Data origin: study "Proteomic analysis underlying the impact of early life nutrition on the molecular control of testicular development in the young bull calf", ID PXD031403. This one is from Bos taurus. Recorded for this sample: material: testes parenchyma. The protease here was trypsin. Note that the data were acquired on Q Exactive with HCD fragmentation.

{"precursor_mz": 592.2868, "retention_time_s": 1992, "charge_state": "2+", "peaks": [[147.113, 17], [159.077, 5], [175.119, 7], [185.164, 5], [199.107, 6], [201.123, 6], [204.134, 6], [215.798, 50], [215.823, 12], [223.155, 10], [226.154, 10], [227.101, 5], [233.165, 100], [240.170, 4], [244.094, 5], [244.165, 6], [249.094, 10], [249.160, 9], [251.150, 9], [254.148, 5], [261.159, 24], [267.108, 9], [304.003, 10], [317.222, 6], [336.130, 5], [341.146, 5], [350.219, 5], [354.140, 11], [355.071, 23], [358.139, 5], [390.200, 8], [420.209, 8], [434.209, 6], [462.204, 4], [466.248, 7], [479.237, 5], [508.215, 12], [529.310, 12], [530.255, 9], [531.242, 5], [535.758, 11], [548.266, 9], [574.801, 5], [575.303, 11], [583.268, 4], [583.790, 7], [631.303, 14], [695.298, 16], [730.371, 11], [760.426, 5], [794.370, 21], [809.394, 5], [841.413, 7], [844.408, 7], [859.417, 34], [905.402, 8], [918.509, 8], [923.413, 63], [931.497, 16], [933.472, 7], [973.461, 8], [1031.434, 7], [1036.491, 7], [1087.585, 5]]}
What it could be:
1. FIEVM[Oxidation]QGSEK, firm, 99%
Modifications: oxidation on M5 | Theoretical neutral mass: 1182.5591 Da | Mass error: -0.0 ppm | Share of listed intensity explained: 48% | Backbone bonds with an ion: 7 of 9 | From protein: RNA binding motif protein 12B (RBM12B, A0ABI0NWG1) | Protein positions: 222-231 | Taxon: Bos taurus | Residues the ladder does not order: G7-E9
Peaks accounted for: 147.113 = y1 | 233.165 = a2 | 261.159 = b2 | 390.200 = b3 | 420.209 = y4 | 462.204 = y8++ | 530.255 = y5-H2O | 531.242 = y5-NH3 | 548.266 = y5 | 631.303 = y6-CH4SO | 695.298 = y6 | 730.371 = y7-CH4SO | 794.370 = y7 | 859.417 = y8-CH4SO | 905.402 = y8-H2O | 923.413 = y8 | 973.461 = b9-CH4SO | 1036.491 = y9